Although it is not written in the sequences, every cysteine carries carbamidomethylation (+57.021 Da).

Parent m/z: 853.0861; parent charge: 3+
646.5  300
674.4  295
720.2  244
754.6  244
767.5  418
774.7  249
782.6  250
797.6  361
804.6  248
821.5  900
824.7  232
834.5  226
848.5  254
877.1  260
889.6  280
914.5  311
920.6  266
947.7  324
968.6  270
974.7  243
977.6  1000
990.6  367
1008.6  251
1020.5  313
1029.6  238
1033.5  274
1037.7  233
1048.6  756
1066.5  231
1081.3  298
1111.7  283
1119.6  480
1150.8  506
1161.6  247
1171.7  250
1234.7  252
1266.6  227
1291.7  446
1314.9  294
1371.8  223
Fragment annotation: 646.5 [b12^2], 674.4 [y6], 720.2 [b13^2], 821.5 [y7], 834.5 [b8], 920.6 [y8], 977.6 [y9], 990.6 [y18^2], 1033.5 [b10], 1048.6 [y10], 1119.6 [y11], 1171.7 [y22^2], 1266.6 [y12], 1291.7 [b12]
Suggested sequence: NTGASFQKAQEEFAAGVFSNQAVR, probability 90%
Modifications: none; Formula: C111H169N33O37; Calculated monoisotopic mass: 2556.2357 Da; Matched intensity: 45%; Bond coverage: 11 of 23; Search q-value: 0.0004; Source protein: Secretory carrier-associated membrane protein (CLK2, A0ABM5F4I6); Residues: 793-816; Organism: Pogona vitticeps; Neutral mass: 2556.236 Da

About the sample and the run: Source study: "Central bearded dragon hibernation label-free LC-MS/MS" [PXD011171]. Source organism: Pogona vitticeps. Protease used: trypsin. Mass spectrometer: Orbitrap Fusion Lumos. Fragment masses are of low resolution, good to about 0.5 m/z.